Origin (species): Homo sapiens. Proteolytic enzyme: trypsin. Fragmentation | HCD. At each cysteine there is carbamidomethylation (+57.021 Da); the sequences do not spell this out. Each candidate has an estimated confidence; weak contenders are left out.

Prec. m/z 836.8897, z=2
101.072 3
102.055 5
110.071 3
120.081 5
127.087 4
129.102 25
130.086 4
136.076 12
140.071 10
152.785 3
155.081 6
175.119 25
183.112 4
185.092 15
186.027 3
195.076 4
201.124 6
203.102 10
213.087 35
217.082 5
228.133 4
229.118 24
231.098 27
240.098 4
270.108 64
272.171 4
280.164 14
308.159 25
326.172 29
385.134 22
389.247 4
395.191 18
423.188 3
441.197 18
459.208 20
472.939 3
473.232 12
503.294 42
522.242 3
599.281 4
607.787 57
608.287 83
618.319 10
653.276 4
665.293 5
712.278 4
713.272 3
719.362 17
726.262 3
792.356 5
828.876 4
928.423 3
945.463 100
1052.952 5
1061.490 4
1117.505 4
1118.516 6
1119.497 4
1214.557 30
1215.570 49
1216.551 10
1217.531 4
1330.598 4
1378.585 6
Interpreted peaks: a1 (102.06), int(PG-CO) (127.09), int(PG) (155.08), y1 (175.12), int(LD-CO) (201.12), a2 (203.10), b2-H2O (213.09), int(TN(deam)) (217.08), int(LD) (229.12), b2 (231.10), int(DPG) (270.11), b3-H2O (326.17), int(DPGD) (385.13), y3 (389.25), b4-H2O (441.20), b4 (459.21), y8^2 (473.23), y4 (503.29), y9-NH3^2 (522.24), y11-NH3^2 (599.28), y11^2 (607.79), y11^2+i (608.29), y5 (618.32), y12^2 (665.29), y6 (719.36), y8-NH3 (928.42), y8 (945.46), y10 (1117.51), y10+i (1118.52), y11 (1214.56)
Proposed peptide: ETLDPGDPETN(deam)NTIR, probability 95%
Modifications: deamidation on N11
Elemental formula: C68H109N19O30
Explained intensity: 71%
Cleavages seen: 10 of 14
Protein match: Pre-mRNA-processing factor 39 (PRPF39, Q86UA1)
Residues whose order the peaks leave open: E1-T2, G6-D7, P8-E9, T13-I14